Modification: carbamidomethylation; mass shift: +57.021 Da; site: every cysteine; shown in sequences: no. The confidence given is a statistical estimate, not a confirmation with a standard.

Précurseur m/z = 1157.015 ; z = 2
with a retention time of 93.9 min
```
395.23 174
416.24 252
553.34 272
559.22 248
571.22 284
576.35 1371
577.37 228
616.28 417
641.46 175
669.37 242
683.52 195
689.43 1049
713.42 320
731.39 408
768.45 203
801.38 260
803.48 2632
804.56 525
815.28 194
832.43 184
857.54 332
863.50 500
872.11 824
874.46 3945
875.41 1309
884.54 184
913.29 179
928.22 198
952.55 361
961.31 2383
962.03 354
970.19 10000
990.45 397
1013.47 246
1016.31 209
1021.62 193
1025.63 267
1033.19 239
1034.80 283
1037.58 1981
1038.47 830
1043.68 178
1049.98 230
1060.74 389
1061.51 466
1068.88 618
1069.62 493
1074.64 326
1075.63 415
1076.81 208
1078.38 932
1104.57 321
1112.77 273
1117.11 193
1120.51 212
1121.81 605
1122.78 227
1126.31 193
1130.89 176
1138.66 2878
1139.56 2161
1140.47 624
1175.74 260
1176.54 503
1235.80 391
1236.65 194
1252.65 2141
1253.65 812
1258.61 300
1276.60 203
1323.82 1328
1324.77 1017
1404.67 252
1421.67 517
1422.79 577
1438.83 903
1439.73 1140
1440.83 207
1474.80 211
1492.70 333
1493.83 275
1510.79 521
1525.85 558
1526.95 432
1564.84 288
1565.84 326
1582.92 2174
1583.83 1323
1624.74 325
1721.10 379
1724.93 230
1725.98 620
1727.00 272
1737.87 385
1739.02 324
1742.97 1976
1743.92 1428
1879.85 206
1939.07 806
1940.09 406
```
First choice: ASSEPVCGSDANTYANLCQLR - 99%
Mods: only the fixed ones; Theoretical neutral mass: 2312.0161 Da; Termini: one end was not made by the enzyme
Fragment matches:
416.24: y3
576.35: y4
689.43: y5
803.48: y6
874.46: y7
1037.58: y8
1138.66: y9
1252.65: y10
1323.82: y11
1438.83: y12
1525.85: y13
1582.92: y14
1742.97: y15
872.11: y15++
1939.07: y17
970.19: y17++
1078.38: y19++
571.22: b6
731.39: b7
875.41: b9
990.45: b10
1061.51: b11
1276.60: b13
1439.73: b14
1510.79: b15
1624.74: b16
1737.87: b17
1564.84: y14-H2O
1565.84: y14-NH3
961.31: y17-H2O++
553.34: b6-H2O
713.42: b7-H2O
1258.61: b13-H2O
1492.70: b15-H2O
1879.85: b18-H2O
577.37: y4 isotope
804.56: y6 isotope
1038.47: y8 isotope
1139.56: y9 isotope
1253.65: y10 isotope
1324.77: y11 isotope
1440.83: b14 isotope
1493.83: b15-H2O isotope
1526.95: y13 isotope
1583.83: y14 isotope
1739.02: b17 isotope
1743.92: y15 isotope
1940.09: y17 isotope

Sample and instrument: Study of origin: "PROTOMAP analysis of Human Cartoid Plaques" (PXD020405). Sample species: Homo sapiens. 100 µg protein extract separated on 10% SDS-PAGE; each lane cut into 22 bands, in-gel trypsin digestion; label-free LC-MS/MS on LTQ or LTQ Orbitrap Velos. Digestion protease: trypsin. Ion dissociation was performed by CID. The fragment scans are low resolution (about ±0.5 m/z).